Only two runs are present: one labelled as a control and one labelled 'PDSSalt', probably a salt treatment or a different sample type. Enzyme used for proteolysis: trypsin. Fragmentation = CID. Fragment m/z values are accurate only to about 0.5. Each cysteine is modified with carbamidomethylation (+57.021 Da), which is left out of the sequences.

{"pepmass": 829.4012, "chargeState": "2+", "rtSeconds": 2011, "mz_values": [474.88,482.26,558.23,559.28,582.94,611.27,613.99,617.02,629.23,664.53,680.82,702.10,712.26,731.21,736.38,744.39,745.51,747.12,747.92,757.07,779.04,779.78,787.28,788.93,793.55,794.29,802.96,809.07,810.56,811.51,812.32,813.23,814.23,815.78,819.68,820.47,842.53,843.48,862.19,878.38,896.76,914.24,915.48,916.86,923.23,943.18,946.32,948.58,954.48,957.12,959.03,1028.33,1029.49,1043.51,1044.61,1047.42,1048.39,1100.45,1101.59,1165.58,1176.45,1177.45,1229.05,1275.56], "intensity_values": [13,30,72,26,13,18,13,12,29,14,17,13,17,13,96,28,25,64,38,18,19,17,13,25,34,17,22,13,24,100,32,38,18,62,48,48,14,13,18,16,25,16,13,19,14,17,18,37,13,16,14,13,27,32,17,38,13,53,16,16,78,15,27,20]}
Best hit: ADPVVETTTDAPAGDAK, probability 99%
Modifications: none
Elemental formula: C69H112N18O29
Monoisotopic mass: 1656.7843 Da
Bond coverage: 9 of 16
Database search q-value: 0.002
Precursor neutral mass: 1656.788 Da
Termini: one end was not made by the enzyme
Marked peaks: b5 at 482.26; y6 at 558.23; y6 iso1 at 559.28; b6 at 611.27; y7 at 629.23; b7 at 712.26; y15²⁺ at 736.38; y8 at 744.39; b8 at 813.23; b8 iso1 at 814.23; precursor-H2O²⁺ at 820.47; y10 at 946.32; b10 at 1029.49; y11 at 1047.42; y11 iso1 at 1048.39; b11 at 1100.45; b11 iso1 at 1101.59; y12 at 1176.45; y12 iso1 at 1177.45; y13 at 1275.56